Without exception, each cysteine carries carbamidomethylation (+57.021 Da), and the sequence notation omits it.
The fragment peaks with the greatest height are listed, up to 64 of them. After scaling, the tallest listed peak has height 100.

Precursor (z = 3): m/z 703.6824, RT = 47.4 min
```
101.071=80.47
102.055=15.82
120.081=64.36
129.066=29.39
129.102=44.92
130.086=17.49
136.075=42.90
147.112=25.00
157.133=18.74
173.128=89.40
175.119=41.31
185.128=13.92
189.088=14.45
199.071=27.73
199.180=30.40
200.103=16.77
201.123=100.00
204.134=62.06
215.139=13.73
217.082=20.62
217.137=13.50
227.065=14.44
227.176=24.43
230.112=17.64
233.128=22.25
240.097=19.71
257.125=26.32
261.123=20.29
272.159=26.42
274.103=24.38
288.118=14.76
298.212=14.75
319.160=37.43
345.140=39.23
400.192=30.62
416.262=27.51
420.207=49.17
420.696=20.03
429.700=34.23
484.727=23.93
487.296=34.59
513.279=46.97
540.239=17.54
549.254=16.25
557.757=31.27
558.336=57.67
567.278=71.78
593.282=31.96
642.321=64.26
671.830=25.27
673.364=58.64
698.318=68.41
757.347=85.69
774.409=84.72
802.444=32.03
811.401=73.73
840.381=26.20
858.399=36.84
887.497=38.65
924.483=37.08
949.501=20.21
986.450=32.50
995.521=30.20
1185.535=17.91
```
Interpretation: RNELEDTQQAIIMFTDGK
Confidence: almost certain, 99%
Mods: none; Elemental formula: C89H145N25O32S; Cleavages seen: 15 of 17; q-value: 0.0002; From protein: C3/C5 convertase (LOC106569366, A0A1S3LZP4); Organism: Salmo salar; Measured neutral mass: 2108.025 Da
Fragment annotation: imm Q = 101.071 | imm E = 102.055 | imm F = 120.081 | y1-H2O = 129.102 | y1-NH3 = 130.086 | y1 = 147.112 | int AI-CO = 157.133 | int AI = 185.128 | int DT-CO = 189.088 | int DT-H2O = 199.071 | int II-CO = 199.180 | int QA = 200.103 | y2 = 204.134 | int DT = 217.082 | int II = 227.176 | int TQ = 230.112 | int QQ = 257.125 | int TDG = 274.103 | int AII = 298.212 | y3 = 319.160 | int DTQ = 345.140 | b3 = 400.192 | y4 = 420.207 | b7-H2O²⁺ = 420.696 | b7²⁺ = 429.700 | b8-H2O²⁺ = 484.727 | b4 = 513.279 | b9-NH3²⁺ = 549.254 | b9²⁺ = 557.757 | y5 = 567.278 | b10²⁺ = 593.282 | b5 = 642.321 | y6 = 698.318 | b6 = 757.347 | y7 = 811.401 | b7-H2O = 840.381 | b7 = 858.399 | y8 = 924.483 | b8 = 986.450 | y9 = 995.521 | b10 = 1185.535

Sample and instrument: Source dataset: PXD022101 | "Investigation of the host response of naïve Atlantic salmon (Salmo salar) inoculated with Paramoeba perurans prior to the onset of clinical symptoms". Species of origin: Salmo salar. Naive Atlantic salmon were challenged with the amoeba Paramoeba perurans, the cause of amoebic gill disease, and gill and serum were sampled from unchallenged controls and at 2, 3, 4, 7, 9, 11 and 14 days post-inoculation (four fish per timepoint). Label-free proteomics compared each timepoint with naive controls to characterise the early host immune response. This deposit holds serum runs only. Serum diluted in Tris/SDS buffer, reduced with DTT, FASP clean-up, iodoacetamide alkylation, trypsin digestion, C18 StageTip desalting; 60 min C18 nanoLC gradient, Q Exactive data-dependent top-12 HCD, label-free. Sample conditions: material: blood serum. Enzyme: trypsin. Spectra were acquired by HCD fragmentation; the instrument was Q Exactive.